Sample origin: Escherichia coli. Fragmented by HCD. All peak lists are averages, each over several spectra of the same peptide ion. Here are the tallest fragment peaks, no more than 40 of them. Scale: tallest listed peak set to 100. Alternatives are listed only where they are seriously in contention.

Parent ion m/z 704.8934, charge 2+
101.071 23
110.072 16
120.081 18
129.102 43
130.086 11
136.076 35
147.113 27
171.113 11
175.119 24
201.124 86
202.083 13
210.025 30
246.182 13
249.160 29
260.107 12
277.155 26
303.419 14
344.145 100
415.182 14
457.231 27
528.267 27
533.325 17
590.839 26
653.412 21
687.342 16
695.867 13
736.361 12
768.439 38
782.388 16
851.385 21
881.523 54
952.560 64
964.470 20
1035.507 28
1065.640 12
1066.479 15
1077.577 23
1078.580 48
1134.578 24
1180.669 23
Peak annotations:
147.113  y1
246.182  y2
653.412  y6
768.439  y7
881.523  y8
952.560  y9
1065.640  y10
533.325  y10 2+
1180.669  y11
590.839  y11 2+
344.145  b3
457.231  b4
528.267  b5
1035.507  b10
129.102  y1-H2O
130.086  y1-NH3
201.124  a2
110.072  H immonium
Interpretation: DIDLALDAAHKVK
P(correct): 99%
PTMs: none